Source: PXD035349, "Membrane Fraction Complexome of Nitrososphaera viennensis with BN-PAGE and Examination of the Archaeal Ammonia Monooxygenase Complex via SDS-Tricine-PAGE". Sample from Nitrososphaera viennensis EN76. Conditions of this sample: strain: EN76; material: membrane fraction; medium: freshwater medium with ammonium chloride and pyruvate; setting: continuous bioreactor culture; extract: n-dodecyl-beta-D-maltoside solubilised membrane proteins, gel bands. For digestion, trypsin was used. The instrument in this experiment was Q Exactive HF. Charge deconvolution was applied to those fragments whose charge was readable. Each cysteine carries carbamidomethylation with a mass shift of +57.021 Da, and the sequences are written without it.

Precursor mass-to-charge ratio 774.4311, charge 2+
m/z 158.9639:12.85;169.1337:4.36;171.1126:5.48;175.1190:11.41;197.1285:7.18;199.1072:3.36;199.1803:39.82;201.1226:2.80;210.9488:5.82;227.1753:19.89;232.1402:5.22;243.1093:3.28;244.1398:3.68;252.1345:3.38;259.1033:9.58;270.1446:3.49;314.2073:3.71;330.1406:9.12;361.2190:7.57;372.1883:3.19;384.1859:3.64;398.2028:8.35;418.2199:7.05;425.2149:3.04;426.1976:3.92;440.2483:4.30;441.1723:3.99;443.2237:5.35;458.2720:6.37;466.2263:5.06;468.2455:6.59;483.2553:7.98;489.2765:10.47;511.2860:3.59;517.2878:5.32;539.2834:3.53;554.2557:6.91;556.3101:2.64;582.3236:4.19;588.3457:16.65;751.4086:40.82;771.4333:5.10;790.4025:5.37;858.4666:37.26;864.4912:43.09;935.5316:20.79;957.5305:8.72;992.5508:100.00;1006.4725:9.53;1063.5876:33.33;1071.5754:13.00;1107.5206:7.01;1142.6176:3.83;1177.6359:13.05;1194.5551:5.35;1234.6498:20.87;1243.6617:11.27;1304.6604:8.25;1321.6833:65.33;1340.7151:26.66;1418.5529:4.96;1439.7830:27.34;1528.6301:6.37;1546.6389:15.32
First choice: ILSGNAGALYVQSVR - 0.99
Elemental formula: C68H114N20O21
Calculated mass: 1546.8467 Da
Precursor mass error: +0.6 ppm
Matched intensity: 61%
Cleavages seen: 12 of 14
Source protein: Copper resistance protein CopD (NVIE_013130, A0A060HJ45)
Residues: 122-136
Order not shown by the fragments: S13-V14
Fragment assignments:
| m/z | ion |
|---|---|
| 175.1190 | y1 |
| 199.1803 | a2 |
| 201.1226 | int LS |
| 227.1753 | b2 |
| 243.1093 | int GNA |
| 259.1033 | int SGN |
| 314.2073 | b3 |
| 330.1406 | int SGNA |
| 361.2190 | y3 |
| 372.1883 | int LSGN |
| 468.2455 | b5-NH3 |
| 489.2765 | y4 |
| 539.2834 | b6-NH3 |
| 556.3101 | b6 |
| 588.3457 | y5 |
| 751.4086 | y6 |
| 864.4912 | y7 |
| 935.5316 | y8 |
| 992.5508 | y9 |
| 1063.5876 | y10 |
| 1177.6359 | y11 |
| 1234.6498 | y12 |
| 1304.6604 | y13-NH3 |
| 1321.6833 | y13 |